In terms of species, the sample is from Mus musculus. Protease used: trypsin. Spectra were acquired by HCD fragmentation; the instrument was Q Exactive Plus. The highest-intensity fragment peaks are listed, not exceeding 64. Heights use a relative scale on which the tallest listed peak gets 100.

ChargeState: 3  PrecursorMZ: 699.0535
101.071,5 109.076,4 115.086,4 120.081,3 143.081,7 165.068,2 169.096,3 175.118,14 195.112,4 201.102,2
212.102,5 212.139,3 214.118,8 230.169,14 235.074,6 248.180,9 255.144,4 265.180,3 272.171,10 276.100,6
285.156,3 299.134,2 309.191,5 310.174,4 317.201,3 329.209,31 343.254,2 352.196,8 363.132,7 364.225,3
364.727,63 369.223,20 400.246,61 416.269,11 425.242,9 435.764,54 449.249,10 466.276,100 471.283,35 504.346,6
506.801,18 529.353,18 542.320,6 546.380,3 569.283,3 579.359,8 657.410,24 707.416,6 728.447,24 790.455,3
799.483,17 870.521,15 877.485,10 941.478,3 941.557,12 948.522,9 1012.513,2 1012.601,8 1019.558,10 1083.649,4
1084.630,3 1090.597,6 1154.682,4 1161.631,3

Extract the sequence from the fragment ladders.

Precursor m/z 699.0535 at 3+ works out to 2094.139 Da neutral mass.

Start at 19.018 (water plus a proton) and follow the y series from the C-terminus:
y1 175.118: +156.100 = R
y2 272.171: +97.053 = P
y3 369.223: +97.052 = P
y4 466.276: +97.053 = P
y5 579.359: +113.083 = L/I
y6 707.416: +128.057 = Q
y8 941.478: +234.062 = possibly M(+15.99) + S (order not shown)
y9 1012.513: +71.035 = A
Step from the last y ion to MH+: 1082.63 = a gap (residues unknown)

Take a proton (1.007) as the start and read the b series from the N-terminus:
b1 317.201: +316.194 = S with the terminal +229.16
b2 416.269: +99.068 = V
b3 529.353: +113.084 = L/I
b4 657.410: +128.057 = Q
b5 728.447: +71.037 = A
b6 799.483: +71.036 = A
b7 870.521: +71.038 = A
b8 941.557: +71.036 = A
b9 1012.601: +71.044 = A

Given the precursor mass, the b ion at 1012.601 and the y ion at 1012.513 break bonds that are 71.04 apart: A

Reading, N- to C-terminus: (+229.16)-SVLQAAAAAAA<234.062>QLPPPR (unresolved stretches are given as masses). L is written for L/I.

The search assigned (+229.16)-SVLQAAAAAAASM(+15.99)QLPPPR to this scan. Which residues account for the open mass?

234.062: SM(+15.99), 234.067 by calculation
Its calculated mass is 2094.146 Da, and the precursor gives 2094.139.

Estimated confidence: 99%
Peak identities: 466.28 y4; 728.45 b5; 657.41 b4; 369.22 y3; 529.35 b3; 799.48 b6; 870.52 b7; 175.12 y1; 230.17 tag ion; 941.56 b8; 416.27 b2; 449.25 y4-NH3; 877.49 y8-CH4SO; 272.17 y2; 1019.56 y10-CH4SO; 948.52 y9-CH4SO; 1012.60 b9; 579.36 y5; 352.20 y3-NH3; 214.12 int(AAA); 143.08 int(AA); 363.13 int(SM(+15.99)Q); 235.07 int(SM(+15.99)); 276.10 int(M(+15.99)Q); 1090.60 y11-CH4SO; 707.42 y6; 101.07 imm. Q; 255.14 y2-NH3; 195.11 int(PP); 115.09 int(AA-CO); 941.48 y8; 790.46 y7-CH4SO; 569.28 y11-NH3++; 1161.63 y12-CH4SO; 317.20 b1; 285.16 int(AAAA); 1012.51 y9